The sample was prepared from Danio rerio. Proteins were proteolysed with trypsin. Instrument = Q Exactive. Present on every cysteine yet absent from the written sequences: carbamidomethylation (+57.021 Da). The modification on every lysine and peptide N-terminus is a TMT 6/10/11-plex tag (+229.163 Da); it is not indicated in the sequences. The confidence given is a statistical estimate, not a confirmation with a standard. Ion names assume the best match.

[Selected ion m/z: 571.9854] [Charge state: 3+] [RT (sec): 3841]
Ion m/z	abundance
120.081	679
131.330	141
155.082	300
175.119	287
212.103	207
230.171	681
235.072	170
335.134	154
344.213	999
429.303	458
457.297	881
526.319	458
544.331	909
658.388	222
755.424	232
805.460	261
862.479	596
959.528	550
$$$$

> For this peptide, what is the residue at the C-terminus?
Arginine, symbol R.

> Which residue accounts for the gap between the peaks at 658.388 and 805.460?
The residue matching the gap of 147.072 is phenylalanine (F), residue mass 147.068.

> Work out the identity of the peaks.
120.08	imm(F)
155.08	internal PG
175.12	y1+
212.10	internal PN
230.17	whole tag
344.21	b1+
429.30	a2+
457.30	b2+
526.32	b3-H2O+
544.33	b3+
658.39	y5+
755.42	b5+
805.46	y6+
862.48	y7+
959.53	y8+

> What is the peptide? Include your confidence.
* NISPNPGFLEQLR [almost certain, 99%]

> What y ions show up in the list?
y1, y5, y6, y7 and y8.

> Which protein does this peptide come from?
Dual specificity phosphatase 29-like (LOC141376903, A0AC58GZL6), residues 158 to 170.

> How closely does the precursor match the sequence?
A theoretical m/z of 571.9877 puts the error at -4.0 ppm.